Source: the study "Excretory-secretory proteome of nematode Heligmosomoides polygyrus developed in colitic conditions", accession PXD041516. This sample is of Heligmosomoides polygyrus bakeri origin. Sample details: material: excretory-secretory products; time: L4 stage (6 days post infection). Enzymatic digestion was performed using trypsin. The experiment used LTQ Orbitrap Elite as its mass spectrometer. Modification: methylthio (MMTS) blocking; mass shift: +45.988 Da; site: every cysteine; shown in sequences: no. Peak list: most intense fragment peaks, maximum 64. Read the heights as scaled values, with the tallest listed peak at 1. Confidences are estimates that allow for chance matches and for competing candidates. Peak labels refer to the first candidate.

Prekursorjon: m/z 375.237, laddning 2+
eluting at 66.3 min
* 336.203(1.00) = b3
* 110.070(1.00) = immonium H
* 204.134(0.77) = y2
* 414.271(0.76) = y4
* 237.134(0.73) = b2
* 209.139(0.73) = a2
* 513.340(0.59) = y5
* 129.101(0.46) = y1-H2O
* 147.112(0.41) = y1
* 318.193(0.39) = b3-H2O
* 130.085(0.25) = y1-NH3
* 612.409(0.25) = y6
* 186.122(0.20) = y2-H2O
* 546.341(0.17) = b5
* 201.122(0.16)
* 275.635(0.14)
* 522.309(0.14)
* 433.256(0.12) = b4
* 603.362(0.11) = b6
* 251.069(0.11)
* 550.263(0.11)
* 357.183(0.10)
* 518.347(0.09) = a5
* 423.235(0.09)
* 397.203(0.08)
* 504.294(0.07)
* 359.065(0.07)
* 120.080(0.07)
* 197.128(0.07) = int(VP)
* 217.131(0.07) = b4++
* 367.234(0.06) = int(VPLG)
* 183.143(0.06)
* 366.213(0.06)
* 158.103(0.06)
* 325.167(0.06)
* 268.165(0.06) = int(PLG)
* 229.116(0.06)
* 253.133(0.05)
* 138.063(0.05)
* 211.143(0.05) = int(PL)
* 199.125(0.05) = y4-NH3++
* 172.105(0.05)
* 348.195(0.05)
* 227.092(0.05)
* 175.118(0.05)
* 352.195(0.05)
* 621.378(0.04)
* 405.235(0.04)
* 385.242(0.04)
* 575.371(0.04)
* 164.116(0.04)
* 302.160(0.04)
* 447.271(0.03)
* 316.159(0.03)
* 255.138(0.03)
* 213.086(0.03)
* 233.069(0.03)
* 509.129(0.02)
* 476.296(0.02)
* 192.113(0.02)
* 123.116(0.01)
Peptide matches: {"HVVPLGK": "50%", "HVVPIGK": "50%"}
Mass alone cannot separate the I and L versions.
Neutral mass: 748.459 Da